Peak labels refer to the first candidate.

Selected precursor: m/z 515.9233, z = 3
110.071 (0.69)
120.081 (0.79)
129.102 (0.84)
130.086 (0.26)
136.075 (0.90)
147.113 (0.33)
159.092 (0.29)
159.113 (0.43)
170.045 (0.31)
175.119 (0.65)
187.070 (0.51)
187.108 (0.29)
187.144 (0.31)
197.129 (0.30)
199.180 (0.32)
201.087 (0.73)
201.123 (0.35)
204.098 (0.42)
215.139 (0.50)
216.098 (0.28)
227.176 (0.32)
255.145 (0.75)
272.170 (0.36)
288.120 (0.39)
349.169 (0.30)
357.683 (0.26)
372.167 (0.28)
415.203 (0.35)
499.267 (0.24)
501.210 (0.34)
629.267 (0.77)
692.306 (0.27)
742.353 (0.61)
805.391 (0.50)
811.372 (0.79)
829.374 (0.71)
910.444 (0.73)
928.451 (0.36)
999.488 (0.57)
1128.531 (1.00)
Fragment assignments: y_2 at 204.098 | b_3 at 372.167 | b_4 at 501.210 | b_5 at 629.267 | b_6 at 742.353 | b_8 at 928.451 | b_9 at 999.488 | b_10 at 1128.531 | y_2-NH3 at 187.070 | y_3-NH3 at 288.120 | b_7-H2O at 811.372 | b_8-H2O at 910.444 | int. SV-CO at 159.113 | int. SV at 187.108 | int. IT-CO at 187.144 | int. IT-H2O at 197.129 | int. AE at 201.087 | int. LS at 201.123 | int. IT at 215.139 | int. TN at 216.098 | immonium H at 110.071 | immonium Y at 136.075
Sequences that fit:
  AYHEQLSVAEITNA - very strong
Formula: C67H104N18O24 | Bonds covered: 8 of 13 | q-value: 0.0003 | Neutral mass: 1544.748 Da | Cleavage: one end was not made by the enzyme | Order not shown by the fragments: A1-H3, S7-V8, I11-T12, N13-A14

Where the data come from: The study's record names Homo sapiens and Mus musculus. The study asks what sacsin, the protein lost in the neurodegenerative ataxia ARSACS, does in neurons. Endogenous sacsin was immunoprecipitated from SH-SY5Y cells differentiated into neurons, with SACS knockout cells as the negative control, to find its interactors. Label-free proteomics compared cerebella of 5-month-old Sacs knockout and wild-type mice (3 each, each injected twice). Conditions of this sample: strain: C57BL/6; material: cerebellum; genotype: Sacs knockout; extract: whole tissue lysate (8 M urea); method: Orbitrap Exploris 480. The digestion used trypsin. Note that fragmentation was by HCD.